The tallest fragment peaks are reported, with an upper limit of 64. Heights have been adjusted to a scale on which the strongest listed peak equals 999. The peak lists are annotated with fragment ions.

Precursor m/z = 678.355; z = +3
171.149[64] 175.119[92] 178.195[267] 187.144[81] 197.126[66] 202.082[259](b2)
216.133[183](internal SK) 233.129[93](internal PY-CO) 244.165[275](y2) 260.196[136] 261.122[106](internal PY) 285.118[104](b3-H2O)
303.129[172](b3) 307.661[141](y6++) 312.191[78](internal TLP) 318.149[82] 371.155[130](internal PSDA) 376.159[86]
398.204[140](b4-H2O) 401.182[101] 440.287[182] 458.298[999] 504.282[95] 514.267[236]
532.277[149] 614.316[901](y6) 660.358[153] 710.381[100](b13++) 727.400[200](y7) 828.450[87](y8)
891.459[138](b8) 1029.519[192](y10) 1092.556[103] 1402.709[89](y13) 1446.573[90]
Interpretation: SNTISKPYISNTLPSDAPK
Match confidence: confident
Formula: C89H145N23O31 | Theoretical neutral mass: 2032.0477 Da | Explained intensity: 53% | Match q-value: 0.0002 | Protein's organism: Homo sapiens | Measured neutral mass: 2032.043 Da

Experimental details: Material from Homo sapiens was analysed. Sample conditions: material: retinal pigment epithelium, organelle-enriched fraction; clinical group: no AMD (Minnesota Grading System stage 1). The digesting enzyme was trypsin. Data were collected on Orbitrap Fusion Lumos.